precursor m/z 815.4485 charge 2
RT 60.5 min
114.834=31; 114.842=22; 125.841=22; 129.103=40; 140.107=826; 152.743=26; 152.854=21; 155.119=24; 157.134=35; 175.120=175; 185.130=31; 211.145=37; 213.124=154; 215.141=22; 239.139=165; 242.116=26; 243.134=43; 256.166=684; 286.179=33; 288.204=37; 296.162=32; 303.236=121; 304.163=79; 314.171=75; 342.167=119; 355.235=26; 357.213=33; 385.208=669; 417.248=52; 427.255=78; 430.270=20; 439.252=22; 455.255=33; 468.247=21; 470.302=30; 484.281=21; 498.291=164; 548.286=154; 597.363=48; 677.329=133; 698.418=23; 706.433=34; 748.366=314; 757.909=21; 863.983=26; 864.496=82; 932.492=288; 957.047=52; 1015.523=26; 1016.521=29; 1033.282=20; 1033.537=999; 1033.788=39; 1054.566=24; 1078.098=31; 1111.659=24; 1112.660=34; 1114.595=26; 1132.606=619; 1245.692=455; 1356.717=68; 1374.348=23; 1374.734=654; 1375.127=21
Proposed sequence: AK(+56.03)ELVTK(+56.03)AEMLER
How sure: highly likely
PTMs: propionylation on K2 and propionylation on K7
Calculated monoisotopic mass: 1628.8807 Da
Explained intensity: 74%
Cleavages seen: 11 of 12
Protein match: Melanoma-associated antigen 4 (MAGEA4, P43358)
Residues: 127-139
Observed mass: 1628.882 Da
Order taken from the database: A1-K2
Annotation:
- 1033.537: y8
- 256.166: b2
- 385.208: b3
- 1374.734: y11
- 1132.606: y9
- 1245.692: y10
- 748.366: y6
- 932.492: y7
- 175.120: y1
- 239.139: b2-NH3
- 498.291: b4
- 548.286: y4
- 677.329: y5
- 304.163: y2
- 427.255: internal K(+56.03)EL
- 314.171: internal K(+56.03)E
- 1356.717: y11-H2O
- 417.248: y3
- 597.363: b5
- 243.134: internal EL
- 286.179: internal TK(+56.03)
- 357.213: a3
- 296.162: internal K(+56.03)E-H2O
- 470.302: a4
- 1016.521: y8-NH3
- 1015.523: y8-H2O
- 1114.595: y9-H2O
- 698.418: b6
- 215.141: internal EL-CO

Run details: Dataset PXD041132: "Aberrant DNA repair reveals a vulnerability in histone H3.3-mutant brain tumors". The origin of the sample is Homo sapiens. Sample conditions: strain: U2OS; material: cells (histone gel bands from total extract). Protease: trypsin. Mass spectrometer: Q Exactive HF. Fragmentation method: HCD.